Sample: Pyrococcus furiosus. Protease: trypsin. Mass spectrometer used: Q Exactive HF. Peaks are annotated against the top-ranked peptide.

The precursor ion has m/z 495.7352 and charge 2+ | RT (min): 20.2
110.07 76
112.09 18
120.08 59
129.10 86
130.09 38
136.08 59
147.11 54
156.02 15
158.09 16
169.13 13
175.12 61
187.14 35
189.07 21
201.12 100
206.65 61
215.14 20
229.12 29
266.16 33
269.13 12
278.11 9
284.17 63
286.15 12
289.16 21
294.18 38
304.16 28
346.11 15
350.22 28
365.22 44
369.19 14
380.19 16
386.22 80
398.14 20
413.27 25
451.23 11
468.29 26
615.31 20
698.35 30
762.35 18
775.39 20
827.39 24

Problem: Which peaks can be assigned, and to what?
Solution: 147.11: y1, 294.18: y2, 365.22: y3, 615.31: y5, 762.35: y6, 229.12: b2, 129.10: y1-H2O, 130.09: y1-NH3, 698.35: y6-CH4SO, 827.39: y7-CH4SO, 398.14: M[Oxidation]SY internal, 120.08: immonium F, 136.08: immonium Y

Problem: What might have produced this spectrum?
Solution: VEM[Oxidation]SYAFK (99%)

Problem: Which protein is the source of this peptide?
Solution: DNA-directed RNA polymerase subunit beta (PF1564, Q8U0M3), residues 1089 to 1096.

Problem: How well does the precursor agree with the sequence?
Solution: The calculated m/z comes out at 495.7337, for an error of +3.1 ppm.

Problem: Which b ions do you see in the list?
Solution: b2.